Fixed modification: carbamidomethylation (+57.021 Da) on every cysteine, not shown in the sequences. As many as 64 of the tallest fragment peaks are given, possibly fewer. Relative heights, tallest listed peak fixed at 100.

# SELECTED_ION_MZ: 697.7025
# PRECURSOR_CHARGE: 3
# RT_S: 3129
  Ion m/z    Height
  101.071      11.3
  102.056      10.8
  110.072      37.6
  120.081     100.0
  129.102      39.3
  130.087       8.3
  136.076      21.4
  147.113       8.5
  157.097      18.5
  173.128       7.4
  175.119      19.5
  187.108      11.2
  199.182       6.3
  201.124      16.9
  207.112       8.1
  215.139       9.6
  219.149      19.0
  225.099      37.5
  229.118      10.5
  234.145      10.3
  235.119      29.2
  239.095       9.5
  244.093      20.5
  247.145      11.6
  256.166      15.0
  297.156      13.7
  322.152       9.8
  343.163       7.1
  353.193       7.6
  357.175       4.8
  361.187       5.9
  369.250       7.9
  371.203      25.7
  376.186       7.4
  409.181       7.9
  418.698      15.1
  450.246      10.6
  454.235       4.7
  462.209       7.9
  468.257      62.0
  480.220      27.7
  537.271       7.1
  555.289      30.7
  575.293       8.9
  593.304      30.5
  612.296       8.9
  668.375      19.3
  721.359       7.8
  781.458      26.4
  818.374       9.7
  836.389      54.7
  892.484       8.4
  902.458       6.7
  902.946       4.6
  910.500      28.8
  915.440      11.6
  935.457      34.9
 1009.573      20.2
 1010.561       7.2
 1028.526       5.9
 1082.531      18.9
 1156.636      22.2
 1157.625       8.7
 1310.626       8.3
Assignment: HSPSALQDVFVELLSPHSK
Probability correct: 99%
Alternative assignments: none
PTMs: none
Formula: C94H147N25O29
Theoretical neutral mass: 2090.0797 Da
Mass error: +2.9 ppm
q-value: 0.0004
Protein match: Bromodomain adjacent to zinc finger domain protein 1A (Baz1a, O88379)
Location: 1338-1356
Taxon: Mus musculus
Precursor neutral mass: 2090.086 Da
Ion assignments: 101.071 immonium Q, 102.056 immonium E, 110.072 immonium H, 120.081 immonium F, 129.102 y1-H2O, 130.087 y1-NH3, 147.113 y1, 173.128 internal LS-CO, 201.124 internal LS, 219.149 internal VF-CO, 225.099 b2, 229.118 internal VE, 234.145 y2, 235.119 internal PH, 244.093 internal QD, 247.145 internal VF, 297.156 b6²⁺, 322.152 b3, 343.163 internal QDV, 353.193 y3-H2O, 357.175 internal LQD, 361.187 b7²⁺, 371.203 y3, 376.186 internal FVE, 409.181 b4, 418.698 b8²⁺, 450.246 y4-H2O, 462.209 b5-H2O, 468.257 y4, 480.220 b5, 537.271 y5-H2O, 555.289 y5, 575.293 b6-H2O, 593.304 b6, 612.296 internal PSALQD, 668.375 y6, 721.359 b7, 781.458 y7, 818.374 b8-H2O, 836.389 b8, 892.484 y8-H2O, 910.500 y8, 935.457 b9, 1009.573 y9, 1082.531 b10, 1156.636 y10, 1310.626 b12

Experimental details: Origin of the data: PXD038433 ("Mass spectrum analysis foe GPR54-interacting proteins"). Organism of origin: Mus musculus. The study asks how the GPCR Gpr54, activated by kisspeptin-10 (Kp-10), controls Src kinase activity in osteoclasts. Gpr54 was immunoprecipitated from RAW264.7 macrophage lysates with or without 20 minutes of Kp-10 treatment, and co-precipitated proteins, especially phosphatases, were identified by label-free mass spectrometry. Recorded for this sample: strain: RAW264.7; material: macrophage cell line whole-cell lysate; time: 20 minutes; extract: anti-Gpr54 immunoprecipitation, on-bead tryptic digest. The digest was prepared with trypsin. Setup: Q Exactive, HCD.